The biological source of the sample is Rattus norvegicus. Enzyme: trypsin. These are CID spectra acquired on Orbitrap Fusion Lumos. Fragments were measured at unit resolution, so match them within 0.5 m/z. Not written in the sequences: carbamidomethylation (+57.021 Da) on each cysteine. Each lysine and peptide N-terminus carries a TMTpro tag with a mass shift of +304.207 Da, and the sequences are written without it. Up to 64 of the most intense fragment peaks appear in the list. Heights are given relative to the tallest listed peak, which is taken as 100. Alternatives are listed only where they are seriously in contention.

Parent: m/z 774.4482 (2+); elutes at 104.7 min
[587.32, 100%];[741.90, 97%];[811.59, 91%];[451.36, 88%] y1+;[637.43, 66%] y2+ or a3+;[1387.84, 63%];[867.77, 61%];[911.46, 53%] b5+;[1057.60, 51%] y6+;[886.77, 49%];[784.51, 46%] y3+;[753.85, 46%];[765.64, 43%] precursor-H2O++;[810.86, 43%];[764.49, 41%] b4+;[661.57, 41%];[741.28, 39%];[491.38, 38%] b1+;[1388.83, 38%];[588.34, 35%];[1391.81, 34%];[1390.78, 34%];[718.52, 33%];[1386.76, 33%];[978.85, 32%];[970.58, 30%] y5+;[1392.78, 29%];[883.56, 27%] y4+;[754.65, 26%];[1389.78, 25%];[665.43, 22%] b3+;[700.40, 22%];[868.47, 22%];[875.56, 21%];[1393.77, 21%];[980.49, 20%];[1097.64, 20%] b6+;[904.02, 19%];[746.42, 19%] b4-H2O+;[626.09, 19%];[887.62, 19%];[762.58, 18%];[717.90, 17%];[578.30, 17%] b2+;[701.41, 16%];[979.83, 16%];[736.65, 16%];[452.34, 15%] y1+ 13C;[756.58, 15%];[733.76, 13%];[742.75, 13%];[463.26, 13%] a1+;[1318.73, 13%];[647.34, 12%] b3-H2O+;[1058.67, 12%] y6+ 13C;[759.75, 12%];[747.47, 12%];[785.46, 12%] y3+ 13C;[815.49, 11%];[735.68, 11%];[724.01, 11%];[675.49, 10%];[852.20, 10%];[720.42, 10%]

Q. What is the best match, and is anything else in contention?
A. WSSVFWK
Est. probability: 99%

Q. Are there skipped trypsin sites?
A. No missed cleavages.

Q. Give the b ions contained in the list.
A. b1, b2, b3, b4, b5 and b6.